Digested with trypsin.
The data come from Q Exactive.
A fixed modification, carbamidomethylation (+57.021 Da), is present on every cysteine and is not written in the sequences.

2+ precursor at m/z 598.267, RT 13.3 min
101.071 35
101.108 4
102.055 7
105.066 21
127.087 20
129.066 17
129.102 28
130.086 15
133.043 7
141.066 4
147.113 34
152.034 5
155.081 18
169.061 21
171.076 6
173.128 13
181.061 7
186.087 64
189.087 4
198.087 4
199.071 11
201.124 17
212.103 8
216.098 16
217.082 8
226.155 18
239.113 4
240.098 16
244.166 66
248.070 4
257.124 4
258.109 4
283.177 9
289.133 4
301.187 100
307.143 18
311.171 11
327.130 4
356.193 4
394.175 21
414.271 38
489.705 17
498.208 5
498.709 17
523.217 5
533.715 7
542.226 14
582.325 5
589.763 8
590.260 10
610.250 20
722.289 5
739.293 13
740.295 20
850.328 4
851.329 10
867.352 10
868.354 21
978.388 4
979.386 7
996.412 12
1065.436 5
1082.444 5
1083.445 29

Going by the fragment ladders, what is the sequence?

For the precursor at m/z 598.267 in charge state 2+, the neutral mass is 1194.519 Da.

y series, C-terminal residue first, counted from water plus a proton (19.018):
y1 147.113: +128.095 = K
y2 307.143: +160.030 = C(+57.02)
y3 394.175: +87.032 = S
y4 523.217: +129.042 = E
y5 610.250: +87.033 = S
y6 739.293: +129.043 = E
y7 867.352: +128.059 = Q
y9 1082.444: +215.092 = a gap that may be N + T, or Q + S (this step gives no order)
Last y ion to MH+: 113.08 = L/I

So far the sequence reads L(215.092 Da)QESESCK, with masses in place of the unread parts. L stands for leucine or isoleucine, which have the same mass.

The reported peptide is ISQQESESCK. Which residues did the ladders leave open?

215.092: SQ, 215.091 by calculation
Calculated mass 1194.519 Da; observed 1194.519 Da.

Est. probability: 0.99
Identified fragments: immonium Q at 101.071, immonium K at 101.108, immonium E at 102.055, y_1-H2O at 129.102, y_1-NH3 at 130.086, immonium C(cam) at 133.043, y_1 at 147.113, a_2 at 173.128, b_2 at 201.124, y_2-H2O at 289.133, a_3 at 301.187, y_2 at 307.143, b_3-H2O at 311.171, y_3 at 394.175, y_8²⁺ at 498.208, y_4 at 523.217, y_5 at 610.250, y_6 at 739.293, y_7-NH3 at 850.328, y_7 at 867.352, y_8-NH3 at 978.388, y_9 at 1082.444